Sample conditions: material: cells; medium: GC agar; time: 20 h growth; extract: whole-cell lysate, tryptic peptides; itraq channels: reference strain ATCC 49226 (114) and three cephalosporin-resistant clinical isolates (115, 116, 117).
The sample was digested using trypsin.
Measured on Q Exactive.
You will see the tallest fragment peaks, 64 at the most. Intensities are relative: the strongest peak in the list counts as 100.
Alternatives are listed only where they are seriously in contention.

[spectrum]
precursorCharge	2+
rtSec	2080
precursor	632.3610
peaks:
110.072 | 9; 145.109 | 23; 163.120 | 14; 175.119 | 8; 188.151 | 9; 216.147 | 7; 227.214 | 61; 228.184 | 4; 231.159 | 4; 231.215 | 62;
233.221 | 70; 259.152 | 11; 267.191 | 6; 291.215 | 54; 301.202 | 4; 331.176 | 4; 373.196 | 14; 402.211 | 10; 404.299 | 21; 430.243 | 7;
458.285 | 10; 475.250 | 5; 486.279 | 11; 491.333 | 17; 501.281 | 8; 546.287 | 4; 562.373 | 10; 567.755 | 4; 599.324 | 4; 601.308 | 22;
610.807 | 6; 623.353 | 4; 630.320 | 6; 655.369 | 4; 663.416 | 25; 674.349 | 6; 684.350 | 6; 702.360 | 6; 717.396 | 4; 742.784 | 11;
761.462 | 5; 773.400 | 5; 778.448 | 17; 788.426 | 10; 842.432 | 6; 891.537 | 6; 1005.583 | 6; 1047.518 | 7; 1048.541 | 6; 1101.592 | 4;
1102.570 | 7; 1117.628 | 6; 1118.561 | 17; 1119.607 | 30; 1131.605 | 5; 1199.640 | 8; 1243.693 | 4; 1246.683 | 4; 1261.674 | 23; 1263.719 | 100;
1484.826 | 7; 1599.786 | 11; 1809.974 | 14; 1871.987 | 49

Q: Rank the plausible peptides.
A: (itraq4)-NNLDTASLK(itraq4)
Confidence: 0.99

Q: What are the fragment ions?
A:
291.215,y1+
404.299,y2+
491.333,y3+
562.373,y4+
663.416,y5+
778.448,y6+
891.537,y7+
1005.583,y8+
259.152,b1+
373.196,b2+
486.279,b3+
601.308,b4+
702.360,b5+
773.400,b6+
684.350,b5-H2O+
231.159,a1+
458.285,a3+
623.353,p-H2O++
1263.719,p+
145.109,cleaved tag
Probably co-isolated: (itraq4)-AMQAQITAER (2+), giving y1+ 175.119, b3+ 475.250, b4+ 546.287, b5+ 674.349, y6+ 717.396, y7+ 788.426